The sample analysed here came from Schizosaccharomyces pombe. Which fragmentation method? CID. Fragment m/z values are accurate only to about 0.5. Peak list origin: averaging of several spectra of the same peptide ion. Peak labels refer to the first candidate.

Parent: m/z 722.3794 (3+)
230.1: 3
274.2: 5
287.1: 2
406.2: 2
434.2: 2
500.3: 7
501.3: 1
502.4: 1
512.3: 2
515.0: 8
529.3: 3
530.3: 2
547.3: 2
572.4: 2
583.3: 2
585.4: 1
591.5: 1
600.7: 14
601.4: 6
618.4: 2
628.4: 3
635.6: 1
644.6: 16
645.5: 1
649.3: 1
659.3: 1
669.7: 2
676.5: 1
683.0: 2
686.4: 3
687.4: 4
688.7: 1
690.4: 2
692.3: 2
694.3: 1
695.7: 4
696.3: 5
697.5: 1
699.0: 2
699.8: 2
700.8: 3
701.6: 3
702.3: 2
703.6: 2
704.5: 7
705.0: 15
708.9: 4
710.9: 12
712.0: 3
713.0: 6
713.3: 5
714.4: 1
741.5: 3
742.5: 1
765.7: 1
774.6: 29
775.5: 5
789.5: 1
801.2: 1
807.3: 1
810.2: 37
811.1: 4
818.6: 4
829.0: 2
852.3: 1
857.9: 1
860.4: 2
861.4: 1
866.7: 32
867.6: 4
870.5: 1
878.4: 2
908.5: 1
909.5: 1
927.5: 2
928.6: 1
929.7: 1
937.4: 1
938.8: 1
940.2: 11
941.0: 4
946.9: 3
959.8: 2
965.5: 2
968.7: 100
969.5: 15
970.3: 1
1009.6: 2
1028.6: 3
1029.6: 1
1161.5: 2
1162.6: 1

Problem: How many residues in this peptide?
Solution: Its length is 20 residues.

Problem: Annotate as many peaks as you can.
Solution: y2 +VR 274.2, y4 +PE 500.3, y5 +K 628.4, y6 +I 741.5, y9 +TGE 1028.6, y9^2 515.0, y11^2 +GD 600.7, y12^2 +S 644.6, y14^2 +LF 774.6, y15^2 +A 810.2, y16^2 +L 866.7, y17^2 +F 940.2, y18^2 +G 968.7, b2 +TQ 230.1, b5 +GFL 547.3, b14^2 713.0, b5-H2O 529.3, b8-H2O 860.4, y4 iso1 501.3, y6 iso1 742.5, b8-H2O iso1 861.4, y9 iso1 1029.6

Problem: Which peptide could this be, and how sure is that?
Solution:
- TQGFLALFSGDTGEIKPEVR (prob. 0.99)

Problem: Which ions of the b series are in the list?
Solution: b2, b5 and b14.

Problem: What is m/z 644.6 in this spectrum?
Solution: The peak at m/z 644.6 is the ion y12^2, which here means the last 12 residues (SGDTGEIKPEVR), charge 2+.

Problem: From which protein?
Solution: RuvB-like helicase 2 (rvb2, O94692), residues 248 to 267.